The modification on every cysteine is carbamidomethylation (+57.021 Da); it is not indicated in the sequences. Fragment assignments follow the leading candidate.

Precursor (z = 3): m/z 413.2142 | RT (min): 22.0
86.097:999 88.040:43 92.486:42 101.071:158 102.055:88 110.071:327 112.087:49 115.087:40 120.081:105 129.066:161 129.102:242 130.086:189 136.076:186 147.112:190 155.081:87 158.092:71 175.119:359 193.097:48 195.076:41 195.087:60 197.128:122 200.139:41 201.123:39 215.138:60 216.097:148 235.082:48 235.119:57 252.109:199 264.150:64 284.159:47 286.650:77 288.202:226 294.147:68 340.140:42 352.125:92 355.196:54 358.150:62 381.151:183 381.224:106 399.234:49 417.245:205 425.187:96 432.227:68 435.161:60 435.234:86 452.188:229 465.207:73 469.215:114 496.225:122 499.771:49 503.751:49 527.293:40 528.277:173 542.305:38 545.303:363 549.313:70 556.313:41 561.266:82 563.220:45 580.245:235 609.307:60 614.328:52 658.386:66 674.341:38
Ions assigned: 175.119 = y1; 288.202 = y2; 417.245 = y3; 545.303 = y4; 658.386 = y5; 252.109 = b2; 381.151 = b3; 452.188 = b4; 580.245 = b5; 158.092 = y1-NH3; 399.234 = y3-H2O; 527.293 = y4-H2O; 528.277 = y4-NH3; 264.150 = y4-H2O++; 235.082 = b2-NH3; 435.161 = b4-NH3; 563.220 = b5-NH3; 86.097 = L/I immonium; 101.071 = Q immonium; 102.055 = E immonium; 110.071 = H immonium; 112.087 = R-NH3 immonium
Peptide: NHEAQIQEIR
How sure: 0.99
Competing matches: nothing close
Mods: none
Formula: C51H84N18O18
Mass error: -0.3 ppm
Explained intensity: 55%
Bond coverage: 8 of 9
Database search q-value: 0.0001
Source protein: Myosin heavy chain 10 (MYH10, A0A671UJA6)
Position in protein: 1203-1212
Neutral mass: 1236.621 Da
Order not shown by the fragments: N1-H2

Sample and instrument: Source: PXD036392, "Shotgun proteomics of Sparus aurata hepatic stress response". Sample: Sparus aurata. Sample conditions: material: liver; trial: overcrowding; time: 54 days. Digestion protease: trypsin. Measurements were performed with Q Exactive as the instrument.